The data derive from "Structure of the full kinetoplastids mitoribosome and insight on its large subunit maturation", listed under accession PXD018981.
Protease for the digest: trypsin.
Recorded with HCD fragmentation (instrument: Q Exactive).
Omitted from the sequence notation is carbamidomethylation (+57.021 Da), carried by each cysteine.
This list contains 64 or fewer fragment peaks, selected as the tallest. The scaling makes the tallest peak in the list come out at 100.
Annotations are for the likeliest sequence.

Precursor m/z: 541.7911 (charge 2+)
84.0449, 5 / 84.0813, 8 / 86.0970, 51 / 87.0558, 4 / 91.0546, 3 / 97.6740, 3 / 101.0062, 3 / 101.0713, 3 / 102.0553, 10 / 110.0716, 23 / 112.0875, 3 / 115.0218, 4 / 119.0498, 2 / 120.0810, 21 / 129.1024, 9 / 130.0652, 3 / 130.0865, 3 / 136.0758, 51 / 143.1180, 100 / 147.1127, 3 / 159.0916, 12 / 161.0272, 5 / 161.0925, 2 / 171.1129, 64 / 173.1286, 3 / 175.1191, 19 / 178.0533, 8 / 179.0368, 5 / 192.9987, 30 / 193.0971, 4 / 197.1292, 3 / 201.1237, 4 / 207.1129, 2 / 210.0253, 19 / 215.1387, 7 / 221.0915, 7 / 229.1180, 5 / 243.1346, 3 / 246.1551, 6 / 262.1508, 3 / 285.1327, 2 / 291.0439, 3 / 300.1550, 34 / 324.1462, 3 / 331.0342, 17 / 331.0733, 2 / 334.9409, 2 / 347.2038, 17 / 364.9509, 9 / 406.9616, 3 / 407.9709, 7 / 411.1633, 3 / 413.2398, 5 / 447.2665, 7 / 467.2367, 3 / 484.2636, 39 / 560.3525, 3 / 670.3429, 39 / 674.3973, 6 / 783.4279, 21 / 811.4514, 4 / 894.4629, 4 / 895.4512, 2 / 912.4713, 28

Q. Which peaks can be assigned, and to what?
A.
175.1191,y1 +R
246.1551,y2 +A
347.2038,y3 +T
484.2636,y4 +H
670.3429,y5 +W
783.4279,y6 +L
912.4713,y7 +E
171.1129,b2 +AV
300.1550,b3 +E
413.2398,b4 +L
467.2367,y4-NH3
894.4629,y7-H2O
895.4512,y7-NH3
143.1180,a2
201.1237,internal VE-CO
215.1387,internal EL-CO
229.1180,internal VE
243.1346,internal EL
324.1462,internal WH
84.0449,imm E-H2O
86.0970,imm L/I
102.0553,imm E
110.0716,imm H
112.0875,imm R-NH3
159.0916,imm W

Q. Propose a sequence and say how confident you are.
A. AVELWHTAR (confident)

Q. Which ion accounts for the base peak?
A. What appears at m/z 143.1180 is a2, namely the first 2 residues (AV), charge 1+, minus CO.

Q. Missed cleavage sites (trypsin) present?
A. Missed sites: 0.